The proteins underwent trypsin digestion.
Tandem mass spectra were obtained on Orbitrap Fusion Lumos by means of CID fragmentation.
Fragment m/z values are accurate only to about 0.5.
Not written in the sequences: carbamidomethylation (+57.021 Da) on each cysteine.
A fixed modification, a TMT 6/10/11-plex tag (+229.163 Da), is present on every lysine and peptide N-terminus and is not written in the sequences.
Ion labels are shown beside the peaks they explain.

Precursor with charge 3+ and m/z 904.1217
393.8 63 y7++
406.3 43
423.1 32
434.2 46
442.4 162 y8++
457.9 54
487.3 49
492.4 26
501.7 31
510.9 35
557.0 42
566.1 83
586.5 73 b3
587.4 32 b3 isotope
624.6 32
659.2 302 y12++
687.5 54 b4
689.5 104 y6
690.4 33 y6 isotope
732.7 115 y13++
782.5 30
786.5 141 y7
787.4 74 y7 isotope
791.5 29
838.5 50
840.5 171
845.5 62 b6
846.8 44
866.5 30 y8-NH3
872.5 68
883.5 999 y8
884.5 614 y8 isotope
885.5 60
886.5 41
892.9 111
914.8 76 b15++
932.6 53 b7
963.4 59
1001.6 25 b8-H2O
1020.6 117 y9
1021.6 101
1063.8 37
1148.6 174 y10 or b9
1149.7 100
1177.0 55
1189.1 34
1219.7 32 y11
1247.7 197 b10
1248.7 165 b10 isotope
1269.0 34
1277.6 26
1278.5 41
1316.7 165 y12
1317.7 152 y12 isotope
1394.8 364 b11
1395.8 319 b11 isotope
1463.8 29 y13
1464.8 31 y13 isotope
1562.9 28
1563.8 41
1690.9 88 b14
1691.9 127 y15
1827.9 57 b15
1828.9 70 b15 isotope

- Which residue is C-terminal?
  R, that is, arginine.

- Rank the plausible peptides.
  1. EQVTGTSSEVFPAQHPPPSGICR	very strong

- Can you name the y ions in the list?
  y6, y7, y8, y9, y11, y12, y13 and y15.

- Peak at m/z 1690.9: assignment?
  That peak, m/z 1690.9, is b14: the first 14 residues (EQVTGTSSEVFPAQ), charge 1+.